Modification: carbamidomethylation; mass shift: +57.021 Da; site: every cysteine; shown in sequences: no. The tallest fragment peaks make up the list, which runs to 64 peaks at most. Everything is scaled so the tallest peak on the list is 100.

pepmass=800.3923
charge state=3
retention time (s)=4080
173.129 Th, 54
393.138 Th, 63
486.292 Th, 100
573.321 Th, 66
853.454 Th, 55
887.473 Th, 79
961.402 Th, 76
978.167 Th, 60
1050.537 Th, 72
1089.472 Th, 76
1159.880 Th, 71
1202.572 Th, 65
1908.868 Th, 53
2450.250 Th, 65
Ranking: {"FSEHFNQAQLFYNSLSPIEK": "fairly confident, 90%"}
Mods: none
Precursor error: -1.8 ppm
Share of listed intensity explained: 56%
Cleavages seen: 7 of 19
Measured neutral mass: 2398.155 Da
Stretches of unproven order: F1-A8, N13-L15, P17-K20
Labelled peaks: {"486.292": "y4", "573.321": "y5", "887.473": "y8", "961.402": "b8", "1050.537": "y9", "1089.472": "b9", "1202.572": "b10"}

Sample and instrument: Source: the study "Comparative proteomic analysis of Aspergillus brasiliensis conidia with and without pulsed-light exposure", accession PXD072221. Origin (species): Aspergillus brasiliensis CBS 101740. Sample conditions: strain: CBS 101740; material: conidia; treatment: untreated control; dose: 0 J/cm2. The digest was prepared with trypsin. Acquired on Q Exactive HF.